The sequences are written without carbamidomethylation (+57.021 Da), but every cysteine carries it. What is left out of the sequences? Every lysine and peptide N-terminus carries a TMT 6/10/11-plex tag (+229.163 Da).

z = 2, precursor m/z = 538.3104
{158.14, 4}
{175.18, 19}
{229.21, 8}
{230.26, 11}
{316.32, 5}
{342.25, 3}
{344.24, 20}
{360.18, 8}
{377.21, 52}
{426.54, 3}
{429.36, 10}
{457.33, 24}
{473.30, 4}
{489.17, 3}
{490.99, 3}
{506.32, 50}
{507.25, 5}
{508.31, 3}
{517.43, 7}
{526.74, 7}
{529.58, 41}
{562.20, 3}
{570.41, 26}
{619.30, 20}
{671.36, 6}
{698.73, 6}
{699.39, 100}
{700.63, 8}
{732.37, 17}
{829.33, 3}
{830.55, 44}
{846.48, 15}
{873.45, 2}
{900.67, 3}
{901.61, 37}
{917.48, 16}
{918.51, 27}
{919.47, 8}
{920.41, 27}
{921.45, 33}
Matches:
  NILEMAR	0.99
Mods: only the fixed ones
Molecular formula: C43[13C]4H83N12[15N]O13S
Theoretical neutral mass: 1074.6059 Da
Precursor error: +0.4 ppm
Explained intensity: 73%
Protein match: Nucleolar protein 56 (PAPYR_10545, A0ABQ8UBD6)
Taxon: Paratrimastix pyriformis
Neutral mass: 1074.606 Da
Fragment assignments:
| m/z | ion |
|---|---|
| 175.18 | y1 |
| 377.21 | y3 |
| 506.32 | y4 |
| 619.30 | y5 |
| 732.37 | y6 |
| 344.24 | b1 |
| 457.33 | b2 |
| 570.41 | b3 |
| 699.39 | b4 |
| 830.55 | b5 |
| 901.61 | b6 |
| 158.14 | y1-NH3 |
| 229.21 | y2-NH3 |
| 360.18 | y3-NH3 |
| 489.17 | y4-NH3 |
| 316.32 | a1 |
| 429.36 | a2 |
| 671.36 | a4 |
| 873.45 | a6 |
| 529.58 | p-H2O++ |
| 507.25 | y4 13C |

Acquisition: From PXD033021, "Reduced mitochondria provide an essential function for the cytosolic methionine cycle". This sample is of Paratrimastix pyriformis origin. Digest: trypsin. Data were collected with CID fragmentation on Orbitrap Fusion. Fragments were measured at unit resolution, so match them within 0.5 m/z.